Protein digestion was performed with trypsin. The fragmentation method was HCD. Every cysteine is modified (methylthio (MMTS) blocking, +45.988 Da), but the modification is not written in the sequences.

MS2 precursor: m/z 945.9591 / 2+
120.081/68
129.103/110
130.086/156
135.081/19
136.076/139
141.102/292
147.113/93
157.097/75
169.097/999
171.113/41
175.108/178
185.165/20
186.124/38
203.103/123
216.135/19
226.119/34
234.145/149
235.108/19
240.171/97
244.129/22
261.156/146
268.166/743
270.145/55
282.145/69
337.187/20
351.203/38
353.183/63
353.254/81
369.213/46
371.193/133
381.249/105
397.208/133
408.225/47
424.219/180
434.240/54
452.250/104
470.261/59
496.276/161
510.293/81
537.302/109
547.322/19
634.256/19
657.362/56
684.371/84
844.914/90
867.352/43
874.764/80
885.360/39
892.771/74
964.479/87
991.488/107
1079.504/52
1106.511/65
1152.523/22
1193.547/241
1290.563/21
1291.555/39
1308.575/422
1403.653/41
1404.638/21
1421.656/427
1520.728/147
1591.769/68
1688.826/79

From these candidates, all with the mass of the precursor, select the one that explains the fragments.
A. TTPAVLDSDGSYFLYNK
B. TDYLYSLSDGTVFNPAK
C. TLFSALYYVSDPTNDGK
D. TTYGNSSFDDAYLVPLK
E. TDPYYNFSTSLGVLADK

It's A: TTPAVLDSDGSYFLYNK. Count of matched b and y ions: 17 for A, 1 for B, 1 for C, 4 for D and 1 for E.

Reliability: 0.99
Assignments: 147.11 y(1) | 261.16 y(2) | 424.22 y(3) | 537.30 y(4) | 684.37 y(5) | 991.49 y(8) | 1106.51 y(9) | 1193.55 y(10) | 1308.58 y(11) | 1421.66 y(12) | 1520.73 y(13) | 1591.77 y(14) | 1688.83 y(15) | 844.91 y(15)^2+ | 203.10 b(2) | 371.19 b(4) | 470.26 b(5) | 129.10 y(1)-H2O | 130.09 y(1)-NH3 | 244.13 y(2)-NH3 | 1290.56 y(11)-H2O | 1291.56 y(11)-NH3 | 1403.65 y(12)-H2O | 1404.64 y(12)-NH3 | 282.15 b(3)-H2O | 353.18 b(4)-H2O | 452.25 b(5)-H2O | 175.11 a(2) | 141.10 int PA-CO | 169.10 int PA | 171.11 int AV | 268.17 int PAV | 270.15 int TPA | 369.21 int TPAV | 381.25 int PAVL | 496.28 int PAVLD | 120.08 Imm-F | 136.08 Imm-Y